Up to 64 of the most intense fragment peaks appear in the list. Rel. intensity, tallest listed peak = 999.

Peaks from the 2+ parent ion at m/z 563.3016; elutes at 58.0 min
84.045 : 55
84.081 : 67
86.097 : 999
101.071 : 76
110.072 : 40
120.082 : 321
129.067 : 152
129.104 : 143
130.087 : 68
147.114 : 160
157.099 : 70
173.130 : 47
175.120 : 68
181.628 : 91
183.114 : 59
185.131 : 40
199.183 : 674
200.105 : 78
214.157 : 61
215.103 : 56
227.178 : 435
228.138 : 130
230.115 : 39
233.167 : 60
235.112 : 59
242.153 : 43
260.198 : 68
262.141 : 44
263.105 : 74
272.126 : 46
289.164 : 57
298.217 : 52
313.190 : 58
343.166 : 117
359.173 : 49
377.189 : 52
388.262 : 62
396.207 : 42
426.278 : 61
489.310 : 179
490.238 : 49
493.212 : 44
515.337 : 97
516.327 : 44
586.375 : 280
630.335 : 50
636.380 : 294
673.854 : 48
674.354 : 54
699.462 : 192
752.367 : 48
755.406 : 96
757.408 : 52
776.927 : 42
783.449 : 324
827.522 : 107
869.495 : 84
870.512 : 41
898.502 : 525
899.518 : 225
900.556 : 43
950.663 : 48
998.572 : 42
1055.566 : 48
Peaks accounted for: 147.11 is y1; 260.20 is y2; 388.26 is y3; 489.31 is y4; 636.38 is y5; 783.45 is y6; 129.07 is b2; 228.14 is b3; 343.17 is b4; 490.24 is b5; 129.10 is y1-H2O; 130.09 is y1-NH3; 101.07 is a2; 272.13 is GVD internal; 359.17 is FTQ-H2O internal; 377.19 is FTQ internal; 84.05 is imm(Q-NH3); 84.08 is imm(K-NH3); 86.10 is imm(L/I); 120.08 is imm(F)
Hits:
* AGVDFFTQIK, very strong
PTMs: none
Formula: C53H80N12O15
Theoretical neutral mass: 1124.5866 Da
Precursor error: +1.8 ppm
Intensity explained: 43%
Residues the ladder does not order: A1-G2
Probable second peptide in the scan: ILAQIALLNR (2+, m/z 562.86): 175.12 is y1; 227.18 is b2; 289.16 is y2; 298.22 is b3; 426.28 is b4; 515.34 is y4; 586.38 is y5; 699.46 is y6; 827.52 is y7

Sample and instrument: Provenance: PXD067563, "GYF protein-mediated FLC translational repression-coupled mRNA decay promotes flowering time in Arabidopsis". Species of origin: Arabidopsis thaliana. Conditions of this sample: material: seedlings; time: 1 week old; genotype: wild type; treatment: GFP-Trap pull-down; extract: GFP-Trap immunoprecipitate, on-bead digest. The protease here was trypsin. Mass spectrometer Orbitrap Eclipse, fragmentation HCD.